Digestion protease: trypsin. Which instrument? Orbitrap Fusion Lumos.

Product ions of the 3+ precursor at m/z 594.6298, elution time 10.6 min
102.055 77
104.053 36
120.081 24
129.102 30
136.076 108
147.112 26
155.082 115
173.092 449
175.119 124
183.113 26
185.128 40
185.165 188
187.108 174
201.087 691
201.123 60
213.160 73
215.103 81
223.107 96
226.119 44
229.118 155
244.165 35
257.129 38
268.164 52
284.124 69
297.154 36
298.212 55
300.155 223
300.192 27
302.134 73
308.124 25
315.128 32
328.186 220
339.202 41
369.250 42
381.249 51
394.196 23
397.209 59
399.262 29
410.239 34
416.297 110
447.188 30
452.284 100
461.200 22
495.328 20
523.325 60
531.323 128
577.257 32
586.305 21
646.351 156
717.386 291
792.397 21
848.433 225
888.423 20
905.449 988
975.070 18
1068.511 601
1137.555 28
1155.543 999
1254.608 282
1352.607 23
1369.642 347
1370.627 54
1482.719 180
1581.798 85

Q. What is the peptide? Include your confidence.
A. AEVIDVSYGMADDLKR
Confidence: near certain, 99%
Alternative assignments: nothing close

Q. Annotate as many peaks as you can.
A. immonium E at 102.055 | immonium M at 104.053 | immonium Y at 136.076 | a2 at 173.092 | y1 at 175.119 | int(VI-CO) at 185.165 | int(VS) at 187.108 | b2 at 201.087 | int(EV-CO) at 201.123 | int(VI) at 213.160 | int(DV) at 215.103 | int(EV) at 229.118 | int(DVS-H2O) at 284.124 | b3 at 300.155 | int(DVS) at 302.134 | int(SYG) at 308.124 | int(VID) at 328.186 | y3 at 416.297 | y4 at 531.323 | y5 at 646.351 | y6 at 717.386 | y7 at 848.433 | y8-NH3 at 888.423 | y8 at 905.449 | y9 at 1068.511 | y10 at 1155.543 | y11 at 1254.608 | y12-NH3 at 1352.607 | y12 at 1369.642 | y13 at 1482.719 | y14 at 1581.798

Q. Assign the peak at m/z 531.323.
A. Identity of m/z 531.323: y4 - the last 4 residues (DLKR), charge 1+.